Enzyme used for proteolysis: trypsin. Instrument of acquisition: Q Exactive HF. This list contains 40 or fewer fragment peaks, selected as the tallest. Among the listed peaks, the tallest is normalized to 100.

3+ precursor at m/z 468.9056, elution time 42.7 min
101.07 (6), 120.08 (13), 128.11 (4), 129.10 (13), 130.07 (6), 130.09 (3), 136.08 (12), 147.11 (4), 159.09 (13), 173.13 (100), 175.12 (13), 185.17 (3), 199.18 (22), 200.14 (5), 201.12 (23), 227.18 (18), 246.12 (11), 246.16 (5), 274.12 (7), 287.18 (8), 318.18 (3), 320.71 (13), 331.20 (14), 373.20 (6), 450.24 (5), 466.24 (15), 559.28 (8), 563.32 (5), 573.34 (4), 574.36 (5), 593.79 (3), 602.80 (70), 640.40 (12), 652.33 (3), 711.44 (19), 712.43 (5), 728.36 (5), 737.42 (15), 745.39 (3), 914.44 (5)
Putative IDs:
1) TVSWWGDEIRR (confidence 99%)
Mods: none
Elemental formula: C63H93N19O18
Share of listed intensity explained: 59%
Bond coverage: 7 of 10
Measured neutral mass: 1403.695 Da
Order taken from the database: G6-D7, E8-R10
Explained peaks:
101.07 6 ?
120.08 13 ?
128.11 4 ?
129.10 13 ?
130.07 6 ?
130.09 3 ?
136.08 12 ?
147.11 4 ?
159.09 13 Imm-W
173.13 100 a2
175.12 13 y1
185.17 3 ?
199.18 22 ?
200.14 5 ?
201.12 23 b2
227.18 18 ?
246.12 11 internal SW-CO
246.16 5 ?
274.12 7 internal SW
287.18 8 y4(2+)
318.18 3 ?
320.71 13 ?
331.20 14 ?
373.20 6 y6(2+)
450.24 5 ?
466.24 15 y7(2+)
559.28 8 y8(2+)
563.32 5 ?
573.34 4 y4
574.36 5 ?
593.79 3 y9-H2O(2+)
602.80 70 y9(2+)
640.40 12 ?
652.33 3 y10(2+)
711.44 19 ?
712.43 5 ?
728.36 5 y6-NH3
737.42 15 ?
745.39 3 y6
914.44 5 y7-NH3